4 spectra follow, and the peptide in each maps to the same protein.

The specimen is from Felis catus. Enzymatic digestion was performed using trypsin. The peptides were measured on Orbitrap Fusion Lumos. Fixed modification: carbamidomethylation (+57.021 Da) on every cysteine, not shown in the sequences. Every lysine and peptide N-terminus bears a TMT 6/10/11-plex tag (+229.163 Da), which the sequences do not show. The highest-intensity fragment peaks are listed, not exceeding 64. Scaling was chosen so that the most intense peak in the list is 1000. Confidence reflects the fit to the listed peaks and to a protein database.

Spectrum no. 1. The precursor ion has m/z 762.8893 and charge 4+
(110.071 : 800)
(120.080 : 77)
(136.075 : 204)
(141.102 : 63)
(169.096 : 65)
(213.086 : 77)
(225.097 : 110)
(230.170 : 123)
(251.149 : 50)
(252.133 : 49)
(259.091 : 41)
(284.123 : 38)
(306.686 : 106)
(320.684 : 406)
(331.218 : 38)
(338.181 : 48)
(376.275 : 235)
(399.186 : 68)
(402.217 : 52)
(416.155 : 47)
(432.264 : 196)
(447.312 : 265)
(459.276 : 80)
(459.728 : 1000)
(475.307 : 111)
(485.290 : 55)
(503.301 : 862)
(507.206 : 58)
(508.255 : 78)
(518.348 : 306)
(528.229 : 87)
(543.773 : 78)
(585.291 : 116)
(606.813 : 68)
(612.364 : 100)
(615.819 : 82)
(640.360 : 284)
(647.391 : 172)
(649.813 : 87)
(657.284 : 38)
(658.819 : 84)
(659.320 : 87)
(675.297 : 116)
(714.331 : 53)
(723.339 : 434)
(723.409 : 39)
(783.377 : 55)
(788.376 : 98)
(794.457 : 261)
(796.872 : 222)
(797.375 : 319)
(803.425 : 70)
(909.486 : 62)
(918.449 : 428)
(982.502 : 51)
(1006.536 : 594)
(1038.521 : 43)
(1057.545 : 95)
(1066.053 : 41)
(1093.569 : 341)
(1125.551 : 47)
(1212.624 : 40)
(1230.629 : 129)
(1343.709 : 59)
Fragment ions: imm. H at 110.071; imm. F at 120.080; imm. Y at 136.075; PA-CO internal at 141.102; PA internal at 169.096; DP internal at 213.086; HS internal at 225.097; tag ion at 230.170; LH internal at 251.149; EE internal at 259.091; DPA internal at 284.123; b4^2 at 320.684; b1 at 331.218; LHS internal at 338.181; y1 at 376.275; PATE internal at 399.186; b5^2 at 402.217; HYD internal at 416.155; b2 at 432.264; y2 at 447.312; b6^2 at 459.728; a3 at 475.307; b3-H2O at 485.290; b3 at 503.301; TEEF internal at 507.206; b7^2 at 508.255; y3 at 518.348; PATEE internal at 528.229; b8^2 at 543.773; b9-H2O^2 at 585.291; y9-H2O^2 at 606.813; a4 at 612.364; y9^2 at 615.819; b4 at 640.360; y4 at 647.391; b10-H2O^2 at 649.813; b10^2 at 658.819; b10^2 isotope at 659.320; PATEEF internal at 675.297; b11-H2O^2 at 714.331; b11^2 at 723.339; y5 at 794.457; b12^2 at 796.872; b12^2 isotope at 797.375; b5 at 803.425; y6 at 909.486; b6 at 918.449; y7 at 1006.536; y17^2 at 1066.053; y8 at 1093.569; y9-H2O at 1212.624; y9 at 1230.629; y10 at 1343.709
Candidate sequences: {"TTAHYDPATEEFILHSPDFEAAK": "99%"}

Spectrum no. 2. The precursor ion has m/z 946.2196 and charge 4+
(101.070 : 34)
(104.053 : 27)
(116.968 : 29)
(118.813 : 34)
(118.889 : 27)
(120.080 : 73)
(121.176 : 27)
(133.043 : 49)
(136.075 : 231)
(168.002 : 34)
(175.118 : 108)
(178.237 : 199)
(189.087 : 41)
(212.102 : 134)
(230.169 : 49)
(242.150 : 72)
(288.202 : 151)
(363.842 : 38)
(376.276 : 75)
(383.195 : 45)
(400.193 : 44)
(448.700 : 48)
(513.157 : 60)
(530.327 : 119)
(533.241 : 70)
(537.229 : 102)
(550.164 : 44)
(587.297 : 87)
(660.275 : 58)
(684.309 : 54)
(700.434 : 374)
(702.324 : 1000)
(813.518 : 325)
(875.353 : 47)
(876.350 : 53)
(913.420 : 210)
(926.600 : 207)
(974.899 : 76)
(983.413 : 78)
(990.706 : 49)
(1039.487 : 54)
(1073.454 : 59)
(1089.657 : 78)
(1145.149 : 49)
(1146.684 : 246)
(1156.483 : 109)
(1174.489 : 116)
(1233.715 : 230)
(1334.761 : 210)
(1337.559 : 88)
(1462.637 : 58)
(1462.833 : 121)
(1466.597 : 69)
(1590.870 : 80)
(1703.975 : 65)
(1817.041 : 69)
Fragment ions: imm. Q at 101.070; imm. C(cam) at 133.043; imm. Y at 136.075; y1 at 175.118; TS internal at 189.087; PN internal at 212.102; tag ion at 230.169; LQ internal at 242.150; y2 at 288.202; y4 at 530.327; b3 at 587.297; b4-H2O at 684.309; y6 at 700.434; b4 at 702.324; y7 at 813.518; b6 at 913.420; y8 at 926.600; b7 at 1073.454; y9 at 1089.657; y10 at 1146.684; b8-H2O at 1156.483; b8 at 1174.489; y11 at 1233.715; y12 at 1334.761; b9 at 1337.559; y13 at 1462.833; b10 at 1466.597; y14 at 1590.870; y15 at 1703.975; y16 at 1817.041
Candidate sequences: {"NENDPNCTYEGDNNVLLQQTSGYLLGLLELR": "99%"}

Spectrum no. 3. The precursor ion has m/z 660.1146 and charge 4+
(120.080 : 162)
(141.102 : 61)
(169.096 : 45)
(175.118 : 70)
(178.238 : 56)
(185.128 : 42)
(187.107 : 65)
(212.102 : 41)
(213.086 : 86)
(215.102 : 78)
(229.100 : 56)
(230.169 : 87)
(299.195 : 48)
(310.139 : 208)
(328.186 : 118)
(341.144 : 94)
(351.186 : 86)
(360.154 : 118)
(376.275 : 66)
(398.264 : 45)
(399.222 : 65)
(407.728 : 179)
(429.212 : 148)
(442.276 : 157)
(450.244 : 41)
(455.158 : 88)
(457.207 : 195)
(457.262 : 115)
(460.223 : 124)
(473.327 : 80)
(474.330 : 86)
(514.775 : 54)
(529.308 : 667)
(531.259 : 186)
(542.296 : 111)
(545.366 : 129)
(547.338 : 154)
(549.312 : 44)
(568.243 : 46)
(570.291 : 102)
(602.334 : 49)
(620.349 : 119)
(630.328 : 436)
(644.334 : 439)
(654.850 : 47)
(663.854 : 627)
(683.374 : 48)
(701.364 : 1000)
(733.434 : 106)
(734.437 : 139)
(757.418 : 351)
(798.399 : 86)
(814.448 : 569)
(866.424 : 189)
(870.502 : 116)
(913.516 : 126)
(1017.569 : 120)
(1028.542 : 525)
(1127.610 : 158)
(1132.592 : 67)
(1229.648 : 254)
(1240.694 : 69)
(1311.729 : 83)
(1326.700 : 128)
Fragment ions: imm. F at 120.080; AP-CO internal at 141.102; AP internal at 169.096; y1 at 175.118; AL internal at 185.128; VD-CO internal at 187.107; PD internal at 213.086; VD internal at 215.102; tag ion at 230.169; PPD internal at 310.139; LVD internal at 328.186; PDF internal at 360.154; ALVD internal at 399.222; y4 at 442.276; PPDF internal at 457.207; b2 at 460.223; y5 at 529.308; b3 at 531.259; PPDFI internal at 570.291; a4 at 602.334; b4 at 630.328; y6 at 644.334; y12-H2O^2 at 654.850; y12^2 at 663.854; PPDFIL internal at 683.374; b5 at 701.364; y7 at 757.418; b6 at 814.448; y8 at 870.502; b7 at 913.516; y9 at 1017.569; b8 at 1028.542; b9 at 1127.610; y10 at 1132.592; y11 at 1229.648; b10 at 1240.694; b11 at 1311.729; y12 at 1326.700
Candidate sequences: {"DDAVALVDVIAPPDFILDSPIGR": "99%"}

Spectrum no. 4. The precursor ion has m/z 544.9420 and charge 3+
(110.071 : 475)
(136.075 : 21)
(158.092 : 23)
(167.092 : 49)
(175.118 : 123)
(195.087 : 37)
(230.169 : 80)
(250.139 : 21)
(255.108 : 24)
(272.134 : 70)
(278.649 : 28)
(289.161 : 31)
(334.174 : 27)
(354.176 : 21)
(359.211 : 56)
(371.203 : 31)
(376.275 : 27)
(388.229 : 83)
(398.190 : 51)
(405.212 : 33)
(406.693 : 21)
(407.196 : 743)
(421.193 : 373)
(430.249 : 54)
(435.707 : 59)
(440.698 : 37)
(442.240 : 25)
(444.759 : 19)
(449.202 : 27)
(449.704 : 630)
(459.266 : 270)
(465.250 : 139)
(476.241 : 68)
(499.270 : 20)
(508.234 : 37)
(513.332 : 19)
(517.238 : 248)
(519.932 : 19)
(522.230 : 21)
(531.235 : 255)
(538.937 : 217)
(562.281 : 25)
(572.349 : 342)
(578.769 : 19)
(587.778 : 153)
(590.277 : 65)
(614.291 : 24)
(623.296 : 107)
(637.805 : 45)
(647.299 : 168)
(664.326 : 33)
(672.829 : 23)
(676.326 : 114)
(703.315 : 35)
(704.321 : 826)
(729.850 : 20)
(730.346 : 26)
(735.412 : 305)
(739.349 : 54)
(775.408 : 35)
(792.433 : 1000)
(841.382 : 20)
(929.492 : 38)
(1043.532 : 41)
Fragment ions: imm. H at 110.071; imm. Y at 136.075; y1-NH3 at 158.092; GH-CO internal at 167.092; y1 at 175.118; GH internal at 195.087; tag ion at 230.169; y2-NH3 at 272.134; y2 at 289.161; GYL internal at 334.174; b1 at 359.211; y3-NH3 at 371.203; y3 at 388.229; GYLA internal at 405.212; b6^2 at 421.193; b2 at 430.249; b7-H2O^2 at 440.698; y4-NH3 at 442.240; b7^2 at 449.704; y4 at 459.266; y8^2 at 465.250; b8-H2O^2 at 522.230; b8^2 at 531.235; p-H2O^3 at 538.937; a3 at 562.281; y5 at 572.349; b9-H2O^2 at 578.769; b9^2 at 587.778; b3 at 590.277; b10-H2O^2 at 614.291; b10^2 at 623.296; y12^2 at 637.805; b4 at 647.299; b11^2 at 672.829; a5 at 676.326; b5 at 704.321; b12^2 at 729.850; b12^2 isotope at 730.346; y6 at 735.412; y7-NH3 at 775.408; y7 at 792.433; b6 at 841.382; y8 at 929.492; y10 at 1043.532
Candidate sequences: {"EACGGHGYLAVNR": "99%"}

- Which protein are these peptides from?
  Acyl-coenzyme A oxidase (ACOX3, A0ABI7Z2U2).

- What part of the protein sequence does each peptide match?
  TTAHYDPATEEFILHSPDFEAAK (172-194), EACGGHGYLAVNR (424-436), NENDPNCTYEGDNNVLLQQTSGYLLGLLELR (442-472), DDAVALVDVIAPPDFILDSPIGR (635-657).

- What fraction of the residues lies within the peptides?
  Sequence coverage is 13% (90 of 700 residues).